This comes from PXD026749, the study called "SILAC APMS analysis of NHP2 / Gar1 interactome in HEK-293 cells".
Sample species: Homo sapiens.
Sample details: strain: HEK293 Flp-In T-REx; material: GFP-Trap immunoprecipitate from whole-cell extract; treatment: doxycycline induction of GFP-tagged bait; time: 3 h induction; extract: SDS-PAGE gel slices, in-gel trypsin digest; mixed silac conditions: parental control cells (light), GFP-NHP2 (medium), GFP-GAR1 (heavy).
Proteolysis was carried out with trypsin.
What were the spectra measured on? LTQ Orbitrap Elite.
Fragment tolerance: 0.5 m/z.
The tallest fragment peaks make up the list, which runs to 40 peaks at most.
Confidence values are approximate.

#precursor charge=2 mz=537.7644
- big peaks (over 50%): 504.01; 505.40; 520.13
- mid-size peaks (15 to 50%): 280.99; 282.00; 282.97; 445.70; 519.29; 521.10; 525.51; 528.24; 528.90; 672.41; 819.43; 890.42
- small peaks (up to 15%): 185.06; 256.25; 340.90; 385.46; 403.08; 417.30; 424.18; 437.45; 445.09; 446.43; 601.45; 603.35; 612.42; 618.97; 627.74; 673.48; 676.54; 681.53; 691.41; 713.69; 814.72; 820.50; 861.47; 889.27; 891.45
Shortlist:
  ALAM(+15.99)AESTEK(+8.01): 99%
Modifications: oxidation on M4 and a heavy SILAC label on K10
Precursor error: -1.1 ppm
Matched intensity: 27%
Species: Homo sapiens
Order not shown by the fragments: A1-L2, S7-K10
Annotation:
185.06 b2
256.25 b3
403.08 b4
445.70 y8^2+
528.90 parent-H2O^2+
601.45 y5
603.35 b6
672.41 y6
673.48 y6 13C
819.43 y7
820.50 y7 13C
890.42 y8
891.45 y8 13C